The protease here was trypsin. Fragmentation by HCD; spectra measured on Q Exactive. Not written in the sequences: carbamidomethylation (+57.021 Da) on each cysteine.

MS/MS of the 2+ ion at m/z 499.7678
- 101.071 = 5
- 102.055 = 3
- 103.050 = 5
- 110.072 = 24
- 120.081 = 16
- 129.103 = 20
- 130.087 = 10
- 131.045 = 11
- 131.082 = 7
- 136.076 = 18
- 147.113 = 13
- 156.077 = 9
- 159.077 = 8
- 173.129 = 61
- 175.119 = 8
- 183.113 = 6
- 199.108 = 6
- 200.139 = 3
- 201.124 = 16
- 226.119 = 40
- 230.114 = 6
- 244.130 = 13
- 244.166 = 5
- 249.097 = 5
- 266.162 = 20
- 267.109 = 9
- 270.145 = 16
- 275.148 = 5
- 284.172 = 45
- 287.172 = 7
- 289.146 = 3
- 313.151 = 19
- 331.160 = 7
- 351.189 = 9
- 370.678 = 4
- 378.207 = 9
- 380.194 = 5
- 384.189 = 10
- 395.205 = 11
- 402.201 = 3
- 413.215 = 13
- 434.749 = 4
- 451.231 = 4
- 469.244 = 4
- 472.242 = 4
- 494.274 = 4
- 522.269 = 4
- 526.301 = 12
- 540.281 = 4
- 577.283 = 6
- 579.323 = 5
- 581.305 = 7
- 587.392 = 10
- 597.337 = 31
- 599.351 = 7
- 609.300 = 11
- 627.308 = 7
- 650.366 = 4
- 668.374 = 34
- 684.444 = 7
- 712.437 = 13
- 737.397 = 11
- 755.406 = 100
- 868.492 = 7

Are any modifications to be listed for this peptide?
Reportable modification: yes; carbamylation on the N-terminus.

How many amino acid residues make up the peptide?
Residue count: 9.

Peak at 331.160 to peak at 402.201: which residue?
The spacing comes out at 71.041. That corresponds to alanine (A), residue mass 71.037.

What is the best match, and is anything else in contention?
(carb)-SISAALEHK
Match probability: 90%

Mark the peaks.
| m/z | ion |
|---|---|
| 147.11 | y1 |
| 284.17 | y2 |
| 413.22 | y3 |
| 526.30 | y4 |
| 597.34 | y5 |
| 668.37 | y6 |
| 755.41 | y7 |
| 378.21 | y7^2 |
| 868.49 | y8 |
| 434.75 | y8^2 |
| 131.05 | b1 |
| 244.13 | b2 |
| 331.16 | b3 |
| 402.20 | b4 |
| 129.10 | y1-H2O |
| 130.09 | y1-NH3 |
| 266.16 | y2-H2O |
| 395.21 | y3-H2O |
| 579.32 | y5-H2O |
| 650.37 | y6-H2O |
| 737.40 | y7-H2O |
| 226.12 | b2-H2O |
| 313.15 | b3-H2O |
| 384.19 | b4-H2O |
| 103.05 | a1 |
| 131.08 | int. SA-CO |
| 159.08 | int. SA |
| 173.13 | int. IS-CO |
| 183.11 | int. IS-H2O |
| 201.12 | int. IS |
| 230.11 | int. SAA |
| 249.10 | int. EH-H2O |
| 267.11 | int. EH |
| 380.19 | int. LEH |
| 451.23 | int. ALEH |
| 102.06 | immonium E |
| 110.07 | immonium H |

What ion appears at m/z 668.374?
m/z 668.374 is identified as y6, representing the last 6 residues (AALEHK), charge 1+.